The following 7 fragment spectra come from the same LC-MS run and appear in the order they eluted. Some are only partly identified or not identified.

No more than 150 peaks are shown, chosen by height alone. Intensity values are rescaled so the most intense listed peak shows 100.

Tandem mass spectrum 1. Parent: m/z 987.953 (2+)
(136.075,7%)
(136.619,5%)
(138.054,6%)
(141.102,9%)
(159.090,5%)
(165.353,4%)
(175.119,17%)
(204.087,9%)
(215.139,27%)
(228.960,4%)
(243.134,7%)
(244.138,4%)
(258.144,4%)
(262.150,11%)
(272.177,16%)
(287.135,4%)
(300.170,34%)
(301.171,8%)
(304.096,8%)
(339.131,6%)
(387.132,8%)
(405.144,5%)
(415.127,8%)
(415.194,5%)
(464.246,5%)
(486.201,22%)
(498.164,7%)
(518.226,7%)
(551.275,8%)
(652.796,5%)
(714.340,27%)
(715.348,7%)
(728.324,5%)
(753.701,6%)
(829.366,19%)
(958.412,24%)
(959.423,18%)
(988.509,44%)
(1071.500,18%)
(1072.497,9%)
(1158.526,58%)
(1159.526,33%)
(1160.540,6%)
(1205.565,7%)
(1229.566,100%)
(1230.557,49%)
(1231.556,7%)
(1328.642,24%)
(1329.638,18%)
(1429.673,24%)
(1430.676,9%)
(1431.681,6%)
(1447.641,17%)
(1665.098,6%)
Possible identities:
- LEN[Deamidated]GMTVASIEDYSSTTR (very likely)
Monoisotopic mass: 1973.8888 Da | Observed mass: 1973.891 Da
Fragment assignments:
136.075,imm(Y)
175.119,y1
215.139,a2
243.134,b2
258.144,internal VAS
304.096,internal N[Deamidated]GM
405.144,internal N[Deamidated]GMT
464.246,y4
551.275,y5
714.340,y6
715.348,y6 isotope
728.324,b7-H2O
829.366,y7
958.412,y8
959.423,y8 isotope
1071.500,y9
1072.497,y9 isotope
1158.526,y10
1159.526,y10 isotope
1229.566,y11
1328.642,y12
1329.638,y12 isotope
1429.673,y13
1430.676,y13 isotope
1431.681,y13 2nd isotope

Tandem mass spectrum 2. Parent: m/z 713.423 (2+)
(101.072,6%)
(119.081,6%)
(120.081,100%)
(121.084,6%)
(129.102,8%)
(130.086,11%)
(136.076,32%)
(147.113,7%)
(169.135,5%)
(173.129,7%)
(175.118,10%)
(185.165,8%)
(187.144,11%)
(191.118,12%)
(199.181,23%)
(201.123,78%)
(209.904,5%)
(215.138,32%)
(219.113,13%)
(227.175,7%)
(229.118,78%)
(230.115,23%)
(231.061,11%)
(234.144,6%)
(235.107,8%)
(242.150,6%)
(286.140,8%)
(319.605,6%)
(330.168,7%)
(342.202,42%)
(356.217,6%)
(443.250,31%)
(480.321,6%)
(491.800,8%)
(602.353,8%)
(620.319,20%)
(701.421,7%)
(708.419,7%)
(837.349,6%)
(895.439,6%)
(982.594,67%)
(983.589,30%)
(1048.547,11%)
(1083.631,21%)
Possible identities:
- DILTPALVVDLQK picked at isotope +1 (near certain)
Monoisotopic mass: 1423.8286 Da | Observed mass: 1424.831 Da (M+1 peak)
Fragment assignments:
101.072,imm(Q)
129.102,y1-H2O
130.086,y1-NH3
147.113,y1
187.144,internal LT-CO
199.181,internal IL-CO
201.123,a2
215.138,internal LT
227.175,internal IL
229.118,b2
242.150,internal LQ
342.202,b3
443.250,b4
480.321,internal PALVV
491.800,y9++
602.353,y5
701.421,y6
982.594,y9
983.589,y9 isotope
1083.631,y10

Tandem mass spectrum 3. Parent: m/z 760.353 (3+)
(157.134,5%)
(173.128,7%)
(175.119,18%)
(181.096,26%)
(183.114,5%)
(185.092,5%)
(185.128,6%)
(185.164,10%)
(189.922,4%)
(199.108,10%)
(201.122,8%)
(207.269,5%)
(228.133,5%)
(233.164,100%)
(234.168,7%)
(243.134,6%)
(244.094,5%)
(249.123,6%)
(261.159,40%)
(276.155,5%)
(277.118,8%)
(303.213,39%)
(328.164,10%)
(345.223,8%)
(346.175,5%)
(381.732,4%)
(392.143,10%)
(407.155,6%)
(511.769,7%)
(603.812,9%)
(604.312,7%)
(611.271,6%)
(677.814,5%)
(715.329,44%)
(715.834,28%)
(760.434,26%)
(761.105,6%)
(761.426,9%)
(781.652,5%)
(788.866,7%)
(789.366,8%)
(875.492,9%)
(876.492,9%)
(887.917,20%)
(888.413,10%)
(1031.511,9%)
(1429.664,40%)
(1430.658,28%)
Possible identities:
- LFEDPTFPAN[Deamidated]DSSLYYDKR (likely)
Observed mass: 2278.037 Da
Fragment assignments:
173.128,internal SL-CO
175.119,y1
181.096,internal PT-H2O
183.114,internal SL-H2O
199.108,internal PT
201.122,internal SL
233.164,a2
234.168,a2 isotope
249.123,internal TF
261.159,b2
277.118,internal FE
303.213,y2
328.164,internal PTF-H2O
346.175,internal PTF
392.143,internal FED
715.329,y12++
715.834,y12++ isotope
788.866,y13++
789.366,y13++ isotope
887.917,y15++
888.413,y15++ isotope
1031.511,y8
1429.664,y12
1430.658,y12 isotope

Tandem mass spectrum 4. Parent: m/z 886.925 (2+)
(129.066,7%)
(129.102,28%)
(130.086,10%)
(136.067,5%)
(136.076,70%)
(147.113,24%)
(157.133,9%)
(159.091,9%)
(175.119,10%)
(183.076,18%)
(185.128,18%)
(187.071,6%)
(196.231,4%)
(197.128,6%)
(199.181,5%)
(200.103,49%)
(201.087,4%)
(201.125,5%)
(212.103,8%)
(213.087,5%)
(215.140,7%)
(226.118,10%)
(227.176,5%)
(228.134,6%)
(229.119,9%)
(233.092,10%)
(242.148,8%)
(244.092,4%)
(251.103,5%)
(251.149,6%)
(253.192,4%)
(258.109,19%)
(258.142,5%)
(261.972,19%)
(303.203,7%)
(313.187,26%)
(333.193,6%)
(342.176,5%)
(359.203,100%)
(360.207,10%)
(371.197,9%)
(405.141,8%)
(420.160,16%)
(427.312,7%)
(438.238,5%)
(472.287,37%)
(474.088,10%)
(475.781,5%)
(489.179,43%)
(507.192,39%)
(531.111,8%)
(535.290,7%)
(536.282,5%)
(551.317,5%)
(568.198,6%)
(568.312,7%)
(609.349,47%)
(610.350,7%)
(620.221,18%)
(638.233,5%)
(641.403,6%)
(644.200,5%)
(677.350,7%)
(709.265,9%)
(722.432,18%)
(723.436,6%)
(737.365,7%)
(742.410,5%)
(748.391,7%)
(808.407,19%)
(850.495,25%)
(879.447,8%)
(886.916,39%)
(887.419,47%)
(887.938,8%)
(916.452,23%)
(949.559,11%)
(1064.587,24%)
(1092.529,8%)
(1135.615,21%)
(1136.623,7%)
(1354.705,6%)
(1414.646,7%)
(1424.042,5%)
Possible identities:
- C[Pyro-carbamidomethyl]LYSMADVQLHLPSR (likely)
Observed mass: 1771.835 Da
Fragment assignments:
136.076,imm(Y)
175.119,y1
187.071,internal AD
228.134,internal VQ
233.092,internal YS-H2O
242.148,internal QL
251.103,internal YS
251.149,internal LH
342.176,y3-NH3
359.203,y3
360.207,y3 isotope
405.141,internal SMAD
420.160,b3
472.287,y4
489.179,b4-H2O
507.192,b4
568.312,y10++
609.349,y5
610.350,y5 isotope
620.221,b5-H2O
638.233,b5
677.350,y12++
709.265,b6
722.432,y6
723.436,y6 isotope
850.495,y7
949.559,y8
1064.587,y9
1135.615,y10
1136.623,y10 isotope
1414.646,b12

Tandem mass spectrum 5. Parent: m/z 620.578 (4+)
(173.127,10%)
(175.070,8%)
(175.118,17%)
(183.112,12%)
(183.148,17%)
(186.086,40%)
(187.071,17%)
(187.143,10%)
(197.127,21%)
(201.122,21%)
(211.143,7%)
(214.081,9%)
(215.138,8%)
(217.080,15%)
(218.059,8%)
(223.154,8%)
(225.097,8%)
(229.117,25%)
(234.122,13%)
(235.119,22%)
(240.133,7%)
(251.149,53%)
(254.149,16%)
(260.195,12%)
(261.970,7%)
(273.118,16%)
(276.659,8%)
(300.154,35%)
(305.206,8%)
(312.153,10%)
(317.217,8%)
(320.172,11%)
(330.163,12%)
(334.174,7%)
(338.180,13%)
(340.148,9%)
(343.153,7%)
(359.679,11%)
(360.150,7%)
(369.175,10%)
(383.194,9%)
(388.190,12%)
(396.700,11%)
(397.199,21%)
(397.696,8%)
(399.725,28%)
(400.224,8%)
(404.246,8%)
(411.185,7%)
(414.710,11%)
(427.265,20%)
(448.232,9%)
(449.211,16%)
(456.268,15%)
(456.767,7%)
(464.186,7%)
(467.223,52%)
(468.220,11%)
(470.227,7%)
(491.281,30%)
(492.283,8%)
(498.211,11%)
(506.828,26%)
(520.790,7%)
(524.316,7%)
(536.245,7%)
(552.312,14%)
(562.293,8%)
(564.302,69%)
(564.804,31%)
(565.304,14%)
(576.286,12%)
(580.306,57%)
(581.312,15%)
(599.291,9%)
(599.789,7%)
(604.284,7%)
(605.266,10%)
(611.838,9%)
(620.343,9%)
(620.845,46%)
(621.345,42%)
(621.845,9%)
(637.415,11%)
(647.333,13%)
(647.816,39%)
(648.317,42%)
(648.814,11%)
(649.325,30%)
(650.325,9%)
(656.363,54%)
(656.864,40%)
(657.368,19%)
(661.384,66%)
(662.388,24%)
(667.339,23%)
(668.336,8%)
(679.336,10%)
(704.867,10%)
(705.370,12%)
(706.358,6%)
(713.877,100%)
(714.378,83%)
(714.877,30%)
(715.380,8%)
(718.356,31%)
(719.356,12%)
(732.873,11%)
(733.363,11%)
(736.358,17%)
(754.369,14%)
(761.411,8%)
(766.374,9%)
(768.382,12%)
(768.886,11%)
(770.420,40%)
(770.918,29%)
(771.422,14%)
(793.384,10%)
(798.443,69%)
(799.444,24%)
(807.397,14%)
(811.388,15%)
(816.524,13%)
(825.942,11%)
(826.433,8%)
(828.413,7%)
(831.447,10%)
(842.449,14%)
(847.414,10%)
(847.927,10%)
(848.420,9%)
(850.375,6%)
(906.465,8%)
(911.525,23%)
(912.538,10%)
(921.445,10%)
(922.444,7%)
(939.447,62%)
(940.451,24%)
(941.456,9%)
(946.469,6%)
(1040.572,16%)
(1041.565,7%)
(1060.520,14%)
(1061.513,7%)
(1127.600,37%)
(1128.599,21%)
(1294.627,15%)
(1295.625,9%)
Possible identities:
- IHSEISSGQLDALSELHGISSGLK picked at isotope +1 (near certain)
Monoisotopic mass: 2477.2762 Da | Observed mass: 2478.283 Da (M+1 peak)
Fragment assignments:
173.127,internal IS-CO
175.070,internal SS
183.112,internal IS-H2O
186.086,internal GQ
187.071,internal DA
201.122,internal IS
217.080,internal SE
223.154,a2
225.097,internal HS
229.117,internal LD
251.149,b2
260.195,y2
273.118,internal SGQ
300.154,internal LDA
312.153,internal SEI-H2O
317.217,y3
320.172,b3-H2O
330.163,internal SEI
334.174,b6++
338.180,b3
360.150,internal SSGQ
399.725,y8++
400.224,y8++ isotope
404.246,y4
449.211,b4-H2O
456.268,y9++
456.767,y9++ isotope
467.223,b4
470.227,b9++
491.281,y5
492.283,y5 isotope
520.790,y10++
552.312,a5
562.293,b5-H2O
564.302,y11++
564.804,y11++ isotope
565.304,y11++ 2nd isotope
580.306,b5
581.312,b5 isotope
611.838,y12-H2O++
656.363,y13++
656.864,y13++ isotope
657.368,y13++ 2nd isotope
661.384,y7
662.388,y7 isotope
667.339,b6
668.336,b6 isotope
704.867,y14-H2O++
705.370,y14-NH3++
713.877,y14++
714.378,y14++ isotope
714.877,y14++ 2nd isotope
715.380,y14++ 3rd isotope
736.358,b7-H2O
754.369,b7
761.411,y15-H2O++
770.420,y15++
770.918,y15++ isotope
771.422,y15++ 2nd isotope
793.384,b8-H2O
798.443,y8
799.444,y8 isotope
811.388,b8
906.465,y18++
911.525,y9
921.445,b9-H2O
922.444,b9-H2O isotope
939.447,b9
940.451,b9 isotope
941.456,b9 2nd isotope
1040.572,y10
1127.600,y11
1128.599,y11 isotope

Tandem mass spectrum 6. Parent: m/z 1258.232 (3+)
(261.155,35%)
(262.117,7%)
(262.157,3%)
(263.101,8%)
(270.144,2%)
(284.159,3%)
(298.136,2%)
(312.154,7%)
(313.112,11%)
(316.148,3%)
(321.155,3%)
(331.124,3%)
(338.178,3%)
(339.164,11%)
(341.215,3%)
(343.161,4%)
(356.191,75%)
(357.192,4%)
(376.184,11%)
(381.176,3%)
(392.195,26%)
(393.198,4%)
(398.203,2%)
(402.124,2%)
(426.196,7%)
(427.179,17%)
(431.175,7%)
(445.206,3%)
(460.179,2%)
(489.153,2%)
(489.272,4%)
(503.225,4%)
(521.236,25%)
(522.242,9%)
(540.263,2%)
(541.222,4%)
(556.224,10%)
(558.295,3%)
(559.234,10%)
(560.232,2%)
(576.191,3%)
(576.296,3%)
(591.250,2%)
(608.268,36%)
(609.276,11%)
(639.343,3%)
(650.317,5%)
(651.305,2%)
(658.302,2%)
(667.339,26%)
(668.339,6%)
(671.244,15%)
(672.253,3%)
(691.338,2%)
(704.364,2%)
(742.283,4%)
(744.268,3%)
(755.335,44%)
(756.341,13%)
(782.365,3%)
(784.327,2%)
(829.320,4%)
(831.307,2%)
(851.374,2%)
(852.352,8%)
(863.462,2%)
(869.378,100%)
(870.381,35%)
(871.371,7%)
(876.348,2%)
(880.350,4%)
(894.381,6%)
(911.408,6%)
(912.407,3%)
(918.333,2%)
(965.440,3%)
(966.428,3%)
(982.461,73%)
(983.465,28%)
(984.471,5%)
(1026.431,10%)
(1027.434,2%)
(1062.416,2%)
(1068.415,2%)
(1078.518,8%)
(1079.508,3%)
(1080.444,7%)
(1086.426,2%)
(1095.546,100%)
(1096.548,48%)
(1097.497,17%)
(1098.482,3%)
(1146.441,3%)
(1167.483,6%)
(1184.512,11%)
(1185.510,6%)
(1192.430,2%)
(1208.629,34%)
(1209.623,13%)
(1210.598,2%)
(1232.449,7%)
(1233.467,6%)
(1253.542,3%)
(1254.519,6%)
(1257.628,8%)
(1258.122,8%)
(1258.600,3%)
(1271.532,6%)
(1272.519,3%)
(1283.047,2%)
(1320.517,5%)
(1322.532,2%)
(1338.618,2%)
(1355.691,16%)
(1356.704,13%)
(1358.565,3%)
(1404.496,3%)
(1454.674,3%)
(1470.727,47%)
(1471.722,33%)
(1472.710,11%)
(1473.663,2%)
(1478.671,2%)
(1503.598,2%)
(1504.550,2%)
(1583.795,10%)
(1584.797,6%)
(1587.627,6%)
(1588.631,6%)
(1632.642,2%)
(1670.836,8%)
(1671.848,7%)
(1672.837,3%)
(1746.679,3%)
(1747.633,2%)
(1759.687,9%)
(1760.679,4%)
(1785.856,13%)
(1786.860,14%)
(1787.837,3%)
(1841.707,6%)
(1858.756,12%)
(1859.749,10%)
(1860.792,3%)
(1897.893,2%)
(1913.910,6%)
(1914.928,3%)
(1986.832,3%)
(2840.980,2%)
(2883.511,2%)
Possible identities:
- NQLPDVDEDASSSNDGDVQDSIDFILLNFSEMNK picked at isotope +1 (near certain)
Monoisotopic mass: 3770.6741 Da | Observed mass: 3771.674 Da (M+1 peak)
Fragment assignments:
261.155,y2
262.117,internal NF
262.157,y2 isotope
263.101,internal DF
298.136,internal DSI-H2O
312.154,internal PDV
313.112,internal QDS-H2O
316.148,internal DSI
331.124,internal QDS
338.178,b3-H2O
339.164,b3-NH3
341.215,internal LLN
343.161,internal DVQ
356.191,b3
357.192,b3 isotope
376.184,internal IDF
392.195,y3
393.198,y3 isotope
402.124,internal NDGD
427.179,internal PDVD
431.175,internal DSID
489.272,internal IDFI
503.225,y4-H2O
521.236,y4
522.242,y4 isotope
556.224,internal PDVDE
608.268,y5
609.276,y5 isotope
639.343,a6
650.317,b6-NH3
667.339,b6
668.339,b6 isotope
671.244,internal PDVDED
672.253,internal PDVDED isotope
755.335,y6
756.341,y6 isotope
782.365,b7
851.374,y7-H2O
852.352,y7-NH3
869.378,y7
870.381,y7 isotope
894.381,b8-NH3
911.408,b8
912.407,b8 isotope
965.440,y8-NH3
982.461,y8
983.465,y8 isotope
984.471,y8 2nd isotope
1026.431,b9
1027.434,b9 isotope
1078.518,y9-NH3
1080.444,b10-NH3
1095.546,y9
1096.548,y9 isotope
1167.483,b11-NH3
1208.629,y10
1209.623,y10 isotope
1271.532,b12
1355.691,y11
1356.704,y11 isotope
1358.565,b13
1470.727,y12
1471.722,y12 isotope
1583.795,y13
1584.797,y13 isotope
1587.627,b15
1588.631,b15 isotope
1670.836,y14
1671.848,y14 isotope
1672.837,y14 2nd isotope
1759.687,b17
1760.679,b17 isotope
1785.856,y15
1786.860,y15 isotope
1841.707,b18-NH3
1858.756,b18
1859.749,b18 isotope
1913.910,y16
1914.928,y16 isotope

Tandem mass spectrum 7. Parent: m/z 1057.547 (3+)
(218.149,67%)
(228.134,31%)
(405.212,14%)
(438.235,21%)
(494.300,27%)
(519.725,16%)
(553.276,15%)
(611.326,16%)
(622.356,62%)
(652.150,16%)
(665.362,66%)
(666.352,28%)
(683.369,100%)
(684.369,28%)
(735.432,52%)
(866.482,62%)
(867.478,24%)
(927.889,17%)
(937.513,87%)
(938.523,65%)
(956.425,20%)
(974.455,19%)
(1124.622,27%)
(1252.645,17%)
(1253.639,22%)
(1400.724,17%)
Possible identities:
- INPTGTVPALVDDEFSLFESVAMIQYLAK picked at isotope +2 (very likely)
Monoisotopic mass: 3167.6101 Da | Observed mass: 3169.619 Da (M+2 peak)
Fragment assignments:
218.149,y2
228.134,b2
405.212,internal IQY
494.300,y4
622.356,y5
665.362,b7-H2O
666.352,b7-NH3
683.369,b7
684.369,b7 isotope
735.432,y6
866.482,y7
867.478,y7 isotope
937.513,y8
938.523,y8 isotope
1252.645,y11
1253.639,y11 isotope

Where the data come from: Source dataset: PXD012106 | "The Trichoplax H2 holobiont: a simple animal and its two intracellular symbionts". Species: Trichoplax sp. H2. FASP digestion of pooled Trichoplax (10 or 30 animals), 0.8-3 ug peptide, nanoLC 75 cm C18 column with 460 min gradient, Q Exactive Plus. The sample: material: whole animals. The digesting enzyme was trypsin. Precursor fragmentation: HCD.